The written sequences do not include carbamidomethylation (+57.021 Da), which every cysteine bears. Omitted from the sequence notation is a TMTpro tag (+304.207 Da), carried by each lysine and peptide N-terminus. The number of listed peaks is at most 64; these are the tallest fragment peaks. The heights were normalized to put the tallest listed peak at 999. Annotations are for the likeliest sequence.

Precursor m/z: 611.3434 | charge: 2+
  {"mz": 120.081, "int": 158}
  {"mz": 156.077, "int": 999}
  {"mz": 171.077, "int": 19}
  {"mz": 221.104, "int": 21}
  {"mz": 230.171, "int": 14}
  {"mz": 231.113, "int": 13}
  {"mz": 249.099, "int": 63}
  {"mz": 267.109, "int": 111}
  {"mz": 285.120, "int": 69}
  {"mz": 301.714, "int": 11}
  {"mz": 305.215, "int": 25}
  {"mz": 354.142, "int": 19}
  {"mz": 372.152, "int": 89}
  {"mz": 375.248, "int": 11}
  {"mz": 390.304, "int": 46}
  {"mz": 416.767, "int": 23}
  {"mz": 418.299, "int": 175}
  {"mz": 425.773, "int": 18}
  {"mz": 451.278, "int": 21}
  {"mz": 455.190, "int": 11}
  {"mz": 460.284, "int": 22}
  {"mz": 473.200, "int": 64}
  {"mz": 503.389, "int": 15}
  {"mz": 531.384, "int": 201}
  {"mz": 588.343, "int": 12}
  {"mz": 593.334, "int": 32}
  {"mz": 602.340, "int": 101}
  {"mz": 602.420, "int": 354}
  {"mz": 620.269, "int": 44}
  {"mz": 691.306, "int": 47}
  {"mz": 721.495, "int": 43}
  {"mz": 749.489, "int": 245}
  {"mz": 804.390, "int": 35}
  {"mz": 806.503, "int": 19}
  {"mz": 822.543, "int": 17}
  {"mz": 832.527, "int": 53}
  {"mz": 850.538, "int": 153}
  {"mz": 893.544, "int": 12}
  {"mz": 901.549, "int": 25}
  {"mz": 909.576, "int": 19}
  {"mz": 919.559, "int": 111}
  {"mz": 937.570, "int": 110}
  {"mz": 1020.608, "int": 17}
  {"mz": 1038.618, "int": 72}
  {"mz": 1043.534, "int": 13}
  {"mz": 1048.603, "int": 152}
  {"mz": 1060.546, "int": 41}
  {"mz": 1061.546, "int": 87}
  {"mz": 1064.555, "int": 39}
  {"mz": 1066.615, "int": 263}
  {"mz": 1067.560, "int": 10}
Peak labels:
y1 156.077
y2 285.120
y3 372.152
y4 473.200
y5 620.269
y6 691.306
y7 804.390
b1 418.299
b2 531.384
b3 602.420
b4 749.489
b5 850.538
b6 937.570
b7 1066.615
y2-18 267.109
y3-18 354.142
y4-18 455.190
b5-18 832.527
b6-18 919.559
b7-18 1048.603
a1 390.304
a2 503.389
a4 721.495
a5 822.543
a6 909.576
a7 1038.618
parent-18^2 602.340
imm. F 120.081
intact tag 305.215
Peptide call: LIAFTSEH
P(correct): 99%
Mods: only the fixed ones; Formula: C50[13C]7H89N11[15N]2O16; Protein match: Glutamate decarboxylase 2 (Gad2, P48320); Location: 273-280; Neutral mass: 1220.672 Da; Cleavage: one end was not made by the enzyme; Residues whose order the peaks leave open: none

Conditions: The biological source of the sample is Mus musculus. The sample: extract: streptavidin-enriched biotinylated proteins; fraction: fraction 7. The digest was prepared with trypsin. These are HCD spectra.